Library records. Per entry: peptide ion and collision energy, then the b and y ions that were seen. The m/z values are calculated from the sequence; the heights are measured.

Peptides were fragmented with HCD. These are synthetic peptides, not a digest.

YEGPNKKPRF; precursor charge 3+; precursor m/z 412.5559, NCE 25
210.124	1	y_3^2+
274.171	1	y_4^2+
293.113	10	b_2
322.187	1	y_2
338.219	1	y_5^2+
350.135	1	b_3
395.240	1	y_6^2+
409.214	1	b_7^2+
419.240	10	y_3
443.767	5	y_7^2+
472.277	100	y_8^2+
536.799	45	y_9^2+
547.335	4	y_4
675.430	1	y_5
689.325	1	b_6
789.473	1	y_6

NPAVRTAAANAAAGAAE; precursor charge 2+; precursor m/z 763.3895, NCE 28
148.060	13	y_1
212.103	7	b_2
219.098	32	y_2
283.140	6	b_3
290.135	7	y_3
347.156	14	y_4
382.208	2	b_4
391.219	1	b_8^2+
418.193	19	y_5
426.738	3	b_9^2+
483.759	31	b_10^2+
489.230	8	y_6
519.278	100	b_11^2+
538.310	5	b_5
554.797	84	b_12^2+
560.267	3	y_7
590.315	49	b_13^2+
618.826	96	b_14^2+
639.357	2	b_6
654.344	26	b_15^2+
674.310	3	y_8
689.863	6	b_16^2+
706.368	1	y_16^2+
710.394	13	b_7
745.348	2	y_9
781.432	14	b_8
852.469	17	b_9
966.512	14	b_10
1037.549	20	b_11
1108.586	37	b_12
1144.571	4	y_13
1179.623	30	b_13
1236.644	11	b_14
1243.639	2	y_14
1307.682	10	b_15

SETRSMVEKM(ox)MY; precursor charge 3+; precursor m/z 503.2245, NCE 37
182.081	100	y_1
217.082	48	b_2
313.122	18	y_2
460.157	25	y_3
474.231	23	b_4
561.263	45	b_5
588.252	17	y_4
598.276	14	b_10^2+
646.296	20	y_10^2+
692.303	72	b_6
717.295	14	y_5
791.372	26	b_7
920.414	30	b_8
1048.509	63	b_9

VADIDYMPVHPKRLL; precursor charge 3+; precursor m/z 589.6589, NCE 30
132.102	20	y_1
171.113	53	b_2
245.186	8	y_2
286.140	68	b_3
382.250	17	y_6^2+
401.287	7	y_3
480.311	81	y_8^2+
514.251	4	b_5
545.831	31	y_9^2+
626.435	59	y_5
627.363	51	y_10^2+
684.876	100	y_11^2+
741.419	36	y_12^2+
763.494	19	y_6
798.932	83	y_13^2+
834.451	50	y_14^2+
959.615	76	y_8
1090.655	6	y_9
1253.719	3	y_10

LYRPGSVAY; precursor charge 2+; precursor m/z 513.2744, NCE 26
182.081	100	y_1
253.118	54	y_2
277.155	3	b_2
337.685	2	b_6^2+
352.187	1	y_3
387.219	17	b_7^2+
422.737	45	b_8^2+
433.256	16	b_3
439.219	1	y_4
456.732	1	y_8^2+
530.309	1	b_4
587.330	1	b_5
593.293	9	y_6
674.362	8	b_6
749.394	7	y_7
773.430	45	b_7
844.468	52	b_8
912.457	3	y_8

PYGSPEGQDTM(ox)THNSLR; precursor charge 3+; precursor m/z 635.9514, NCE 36
175.119	52	y_1
261.123	75	b_2
288.203	16	y_2
313.672	18	y_5^2+
318.145	65	b_3
364.196	10	y_6^2+
375.235	44	y_3
405.177	48	b_4
437.714	6	y_7^2+
488.237	10	y_8^2+
489.278	100	y_4
502.230	3	b_5
545.751	9	y_9^2+
626.337	82	y_5
631.272	13	b_6
638.291	34	y_11^2+
702.812	14	y_12^2+
727.385	95	y_6
751.339	91	y_13^2+
794.855	14	y_14^2+
816.352	3	b_8
823.365	10	y_15^2+
874.420	21	y_7
904.897	4	y_16^2+
931.379	9	b_9
975.468	33	y_8
1090.495	32	y_9
1218.553	5	y_10
1275.575	27	y_11
1404.617	5	y_12

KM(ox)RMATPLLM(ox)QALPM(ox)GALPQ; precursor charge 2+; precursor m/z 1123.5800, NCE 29
147.076	22	y_1
244.129	100	y_2
357.213	16	y_3
702.862	7	b_12^2+
729.360	59	y_7
735.364	6	b_6
759.404	14	b_13^2+
909.958	11	b_16^2+
913.481	35	y_9
945.477	39	b_17^2+
945.501	39	b_8
1002.019	41	b_18^2+
1050.545	14	b_19^2+
1058.585	15	b_9
1517.800	56	b_13

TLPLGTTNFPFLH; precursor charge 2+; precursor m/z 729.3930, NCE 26
156.077	5	y_1
215.139	4	b_2
269.161	1	y_2
312.192	2	b_3
416.229	1	y_3
425.276	1	b_4
482.297	1	b_5
488.748	1	y_8^2+
513.282	5	y_4
573.801	1	y_10^2+
583.345	1	b_6
622.327	100	y_11^2+
660.350	2	y_5
678.869	1	y_12^2+
684.393	1	b_7
774.393	2	y_6
798.436	1	b_8
875.441	3	y_7
945.504	1	b_9
976.489	2	y_8
1033.510	11	y_9
1146.594	3	y_10
1243.647	10	y_11
1302.709	1	b_12

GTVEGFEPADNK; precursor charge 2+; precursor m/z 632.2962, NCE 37
147.113	5	y_1
159.076	11	b_2
258.145	3	b_3
261.156	33	y_2
376.183	17	y_3
387.187	1	b_4
444.209	1	b_5
447.220	7	y_4
544.273	100	y_5
673.315	8	y_6
820.384	5	y_7
877.405	23	y_8
1006.448	10	y_9
1105.516	1	y_10

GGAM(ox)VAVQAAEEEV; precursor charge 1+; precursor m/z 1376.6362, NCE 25
432.191	15	b_5
503.228	38	b_6
602.297	78	b_7
730.355	51	b_8
775.347	67	y_7
801.392	100	b_9
872.429	77	b_10
874.415	26	y_8
1001.472	40	b_11
1130.515	67	b_12
1259.557	48	b_13

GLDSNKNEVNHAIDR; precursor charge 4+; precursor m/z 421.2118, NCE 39
171.113	20	b_2
175.119	88	y_1
286.140	1	b_3
290.146	16	y_2
306.167	28	y_5^2+
363.188	8	y_6^2+
403.230	56	y_3
412.722	5	y_7^2+
474.267	100	y_4
477.244	4	y_8^2+
534.265	7	y_9^2+
598.313	4	y_10^2+
611.326	38	y_5
725.369	31	y_6
824.437	13	y_7
953.480	8	y_8
1067.523	6	y_9

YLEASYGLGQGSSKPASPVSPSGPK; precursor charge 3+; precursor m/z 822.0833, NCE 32
147.113	1	y_1
244.166	11	y_2
277.155	89	b_2
301.187	13	y_3
384.716	4	y_8^2+
388.219	3	y_4
406.197	33	b_3
477.234	10	b_4
485.272	51	y_5
512.277	5	y_11^2+
564.266	4	b_5
572.304	28	y_6
576.325	3	y_12^2+
619.841	1	y_13^2+
663.357	3	y_14^2+
671.372	3	y_7
691.867	11	y_15^2+
727.330	1	b_6
755.897	6	y_16^2+
768.425	40	y_8
784.407	43	y_17^2+
840.949	14	y_18^2+
855.457	19	y_9
869.460	62	y_19^2+
897.435	1	b_8
897.439	1	b_18^2+
926.494	7	y_10
950.992	34	y_20^2+
994.508	44	y_21^2+
1023.547	100	y_11
1030.026	37	y_22^2+
1082.515	1	b_10
1082.531	1	b_22^2+
1094.548	45	y_23^2+
1139.537	1	b_11
1151.090	4	y_24^2+
1151.642	11	y_12
1238.674	8	y_13
1325.706	5	y_14
1382.727	12	y_15
1510.786	2	y_16
1567.807	7	y_17
1737.913	1	y_19

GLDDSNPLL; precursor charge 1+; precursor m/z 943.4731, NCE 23
342.239	100	y_3
401.167	7	b_4
456.282	20	y_4
488.199	5	b_5
543.314	4	y_5
602.242	71	b_6
699.294	17	b_7
773.368	9	y_7
812.378	64	b_8